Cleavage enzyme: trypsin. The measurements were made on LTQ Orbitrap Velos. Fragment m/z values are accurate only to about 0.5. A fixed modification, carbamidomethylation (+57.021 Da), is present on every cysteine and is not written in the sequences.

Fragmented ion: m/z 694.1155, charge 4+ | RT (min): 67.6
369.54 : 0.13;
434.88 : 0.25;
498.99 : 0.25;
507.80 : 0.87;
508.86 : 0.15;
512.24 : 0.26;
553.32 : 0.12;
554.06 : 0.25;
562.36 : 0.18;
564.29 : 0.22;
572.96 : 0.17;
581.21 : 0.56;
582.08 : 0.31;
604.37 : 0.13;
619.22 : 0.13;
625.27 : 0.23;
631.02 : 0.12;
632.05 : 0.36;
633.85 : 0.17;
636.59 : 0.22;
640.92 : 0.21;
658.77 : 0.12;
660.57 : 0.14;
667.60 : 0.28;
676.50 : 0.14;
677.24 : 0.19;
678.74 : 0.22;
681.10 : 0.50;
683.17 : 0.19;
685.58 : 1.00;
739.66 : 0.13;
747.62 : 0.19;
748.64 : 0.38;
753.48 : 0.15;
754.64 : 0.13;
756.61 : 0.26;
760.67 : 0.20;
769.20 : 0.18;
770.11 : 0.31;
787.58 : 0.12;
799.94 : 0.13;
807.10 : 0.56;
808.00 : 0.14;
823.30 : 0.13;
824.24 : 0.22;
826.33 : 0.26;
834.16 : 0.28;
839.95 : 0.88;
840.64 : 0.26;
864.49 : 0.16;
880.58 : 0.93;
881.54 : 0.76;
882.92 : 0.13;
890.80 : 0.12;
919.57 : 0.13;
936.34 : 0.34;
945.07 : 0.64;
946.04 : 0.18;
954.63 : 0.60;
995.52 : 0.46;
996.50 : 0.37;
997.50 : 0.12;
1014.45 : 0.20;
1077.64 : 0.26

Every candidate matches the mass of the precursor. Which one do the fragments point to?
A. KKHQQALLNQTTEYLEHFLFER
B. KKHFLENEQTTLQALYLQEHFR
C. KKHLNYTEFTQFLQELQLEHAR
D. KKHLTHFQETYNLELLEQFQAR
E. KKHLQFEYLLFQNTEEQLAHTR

Selected: C, KKHLNYTEFTQFLQELQLEHAR.

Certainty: 99%
Peak labels: 507.80 = b8++ | 512.24 = y4 | 581.21 = b9++ | 604.37 = b5-NH3 | 625.27 = y5 | 632.05 = b10++ | 753.48 = y6 | 756.61 = y12++ or y18+++ | 807.10 = y13++ | 839.95 = y20+++ | 880.58 = y14++ | 945.07 = y15++ | 954.63 = b15++ | 995.52 = y8 | 996.50 = y8 M+1 | 1014.45 = b8